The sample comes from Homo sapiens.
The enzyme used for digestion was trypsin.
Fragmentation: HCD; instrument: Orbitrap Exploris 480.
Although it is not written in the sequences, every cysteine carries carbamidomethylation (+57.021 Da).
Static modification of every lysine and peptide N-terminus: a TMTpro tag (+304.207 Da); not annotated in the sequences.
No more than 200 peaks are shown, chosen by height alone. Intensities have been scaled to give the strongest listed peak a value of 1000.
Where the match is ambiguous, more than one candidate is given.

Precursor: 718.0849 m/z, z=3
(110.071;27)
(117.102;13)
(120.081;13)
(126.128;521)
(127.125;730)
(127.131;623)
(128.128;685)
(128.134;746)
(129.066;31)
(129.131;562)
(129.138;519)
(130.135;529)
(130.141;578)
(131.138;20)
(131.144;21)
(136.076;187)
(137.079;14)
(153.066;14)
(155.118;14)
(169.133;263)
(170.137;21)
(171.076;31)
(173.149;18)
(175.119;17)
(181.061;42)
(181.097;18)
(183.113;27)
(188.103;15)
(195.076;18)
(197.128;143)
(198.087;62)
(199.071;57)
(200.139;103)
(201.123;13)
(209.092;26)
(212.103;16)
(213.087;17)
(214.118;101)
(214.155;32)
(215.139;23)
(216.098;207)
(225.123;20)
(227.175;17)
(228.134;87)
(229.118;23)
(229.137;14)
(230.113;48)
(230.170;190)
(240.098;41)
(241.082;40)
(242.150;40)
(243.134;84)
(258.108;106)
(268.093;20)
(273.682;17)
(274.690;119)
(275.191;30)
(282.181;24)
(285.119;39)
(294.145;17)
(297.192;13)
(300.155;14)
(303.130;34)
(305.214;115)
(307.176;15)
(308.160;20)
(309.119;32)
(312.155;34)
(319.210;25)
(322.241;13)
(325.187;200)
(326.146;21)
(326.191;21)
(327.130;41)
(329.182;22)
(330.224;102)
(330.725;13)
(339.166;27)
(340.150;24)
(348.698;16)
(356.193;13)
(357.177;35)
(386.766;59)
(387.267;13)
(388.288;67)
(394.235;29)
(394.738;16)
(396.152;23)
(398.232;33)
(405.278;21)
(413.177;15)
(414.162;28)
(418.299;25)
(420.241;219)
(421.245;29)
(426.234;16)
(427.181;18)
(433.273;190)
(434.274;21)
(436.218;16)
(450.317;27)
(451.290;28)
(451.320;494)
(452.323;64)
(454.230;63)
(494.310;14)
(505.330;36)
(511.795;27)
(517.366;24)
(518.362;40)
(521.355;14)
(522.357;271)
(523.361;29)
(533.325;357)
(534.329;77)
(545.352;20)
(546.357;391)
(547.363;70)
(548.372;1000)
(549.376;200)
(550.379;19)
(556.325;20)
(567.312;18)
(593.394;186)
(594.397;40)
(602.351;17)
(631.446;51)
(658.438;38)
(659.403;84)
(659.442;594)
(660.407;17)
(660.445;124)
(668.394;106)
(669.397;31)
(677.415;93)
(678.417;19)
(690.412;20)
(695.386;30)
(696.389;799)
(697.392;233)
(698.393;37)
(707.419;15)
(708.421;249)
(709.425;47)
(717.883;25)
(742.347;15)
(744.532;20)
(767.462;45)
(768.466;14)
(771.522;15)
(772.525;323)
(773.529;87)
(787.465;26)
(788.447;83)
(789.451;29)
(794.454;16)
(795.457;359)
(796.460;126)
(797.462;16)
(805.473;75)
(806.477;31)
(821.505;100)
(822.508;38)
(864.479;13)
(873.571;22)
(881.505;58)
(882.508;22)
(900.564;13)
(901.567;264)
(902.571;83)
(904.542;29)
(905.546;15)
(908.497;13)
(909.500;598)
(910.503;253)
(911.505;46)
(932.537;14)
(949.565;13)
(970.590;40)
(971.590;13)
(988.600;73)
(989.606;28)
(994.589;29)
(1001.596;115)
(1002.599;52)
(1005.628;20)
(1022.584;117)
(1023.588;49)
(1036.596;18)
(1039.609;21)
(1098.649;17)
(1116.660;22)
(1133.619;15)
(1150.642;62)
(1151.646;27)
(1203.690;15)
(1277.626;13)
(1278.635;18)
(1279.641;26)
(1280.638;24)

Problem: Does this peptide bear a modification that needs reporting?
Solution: Nope.

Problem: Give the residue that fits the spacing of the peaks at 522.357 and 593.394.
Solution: Gap of 71.037 observed, consistent with residue mass 71.037 for alanine (A).

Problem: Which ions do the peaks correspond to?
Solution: reporter ion 126.128; reporter ion 127.125; reporter ion 127.131; reporter ion 128.128; reporter ion 128.134; reporter ion 129.131; reporter ion 129.138; reporter ion 130.135; reporter ion 130.141; reporter ion 131.138; reporter ion 131.144; int. DAA 258.108; int. SQS-H2O 285.119; int. LDA 300.155; int. SQS 303.130; intact tag 305.214; int. SQL 329.182; int. QLD 357.177; a1 405.278; b1 433.273; b1 isotope 434.274; y1 451.320; y1 isotope 452.323; y2-NH3 505.330; a2 518.362; y2 522.357; y2 isotope 523.361; b2 546.357; b2 isotope 547.363; y3 593.394; y3 isotope 594.397; a3 631.446; b3 659.442; b3 isotope 660.445; y4-H2O 690.412; y4 708.421; y4 isotope 709.425; a4 744.532; b4 772.525; b4 isotope 773.529; y5 821.505; y5 isotope 822.508; a5 873.571; b5 901.567; b5 isotope 902.571; y6-NH3 932.537; y6 949.565; b6-H2O 970.590; b6-H2O isotope 971.590; b6 988.600; b6 isotope 989.606; y7 1036.596; b7-H2O 1098.649; b7 1116.660; b8 1203.690

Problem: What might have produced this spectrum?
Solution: QLLLESQSQLDAAK (near certain)
Likely interfering peptide: DLYVNIQPVQEPK (3+, m/z 717.75): b2 533.325; y2 548.372; y3 677.415; b3 696.389; b4 795.457; y4 805.473; y5 904.542; b5 909.500; y6 1001.596; b6 1022.584; b7 1150.642